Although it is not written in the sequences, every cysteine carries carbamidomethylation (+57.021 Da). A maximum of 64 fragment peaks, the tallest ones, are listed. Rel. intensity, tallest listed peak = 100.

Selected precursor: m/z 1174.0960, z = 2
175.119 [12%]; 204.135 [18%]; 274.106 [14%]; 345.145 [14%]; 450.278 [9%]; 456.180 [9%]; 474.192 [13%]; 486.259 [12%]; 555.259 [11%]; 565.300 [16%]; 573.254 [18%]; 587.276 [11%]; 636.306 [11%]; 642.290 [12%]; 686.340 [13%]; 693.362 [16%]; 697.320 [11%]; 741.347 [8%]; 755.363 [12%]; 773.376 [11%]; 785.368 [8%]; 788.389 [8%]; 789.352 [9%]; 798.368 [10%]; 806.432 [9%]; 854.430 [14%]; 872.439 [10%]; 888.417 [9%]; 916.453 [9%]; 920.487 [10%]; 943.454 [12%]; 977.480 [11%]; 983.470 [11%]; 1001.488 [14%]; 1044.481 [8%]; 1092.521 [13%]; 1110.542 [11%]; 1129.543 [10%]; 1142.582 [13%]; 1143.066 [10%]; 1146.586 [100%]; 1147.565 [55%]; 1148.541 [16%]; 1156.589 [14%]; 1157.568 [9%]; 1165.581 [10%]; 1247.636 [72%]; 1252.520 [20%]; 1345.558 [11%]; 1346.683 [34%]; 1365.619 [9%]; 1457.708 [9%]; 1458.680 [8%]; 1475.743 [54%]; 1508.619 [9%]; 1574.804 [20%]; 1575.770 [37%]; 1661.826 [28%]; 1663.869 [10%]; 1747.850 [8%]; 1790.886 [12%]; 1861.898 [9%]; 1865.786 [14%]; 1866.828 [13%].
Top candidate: IVSGEAESVEVTPENLQDFVGK, probability 0.99
Chemical formula: C102H163N25O38
Source protein: Lon protease homolog, mitochondrial (LONP1, P36776)
Protein's organism: Homo sapiens
Observed mass: 2346.177 Da
Fragment ions: 1146.586 is y(10), 1247.636 is y(11), 1475.743 is y(13), 1346.683 is y(12), 1661.826 is y(15), 1574.804 is y(14), 204.135 is y(2), 693.362 is y(6), 565.300 is y(5), 854.430 is b(9)-H2O, 274.106 is internal SGE, 1001.488 is b(10), 345.145 is internal SGEA, 686.340 is b(7), 486.259 is b(5), 1790.886 is y(16), 755.363 is b(8)-H2O, 697.320 is internal PENLQD, 983.470 is b(10)-H2O, 773.376 is b(8), 920.487 is y(8), 872.439 is b(9), 1129.543 is y(10)-NH3, 1165.581 is parent-NH3++, 1861.898 is y(17), 806.432 is y(7), 450.278 is y(4), 1457.708 is y(13)-H2O

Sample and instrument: Taxonomy: Homo sapiens. Sample conditions: material: kidney biopsy, formalin-fixed paraffin-embedded; clinical group: focal segmental glomerulosclerosis (children). Proteins were proteolysed with trypsin. Data were collected with HCD fragmentation on Q Exactive HF.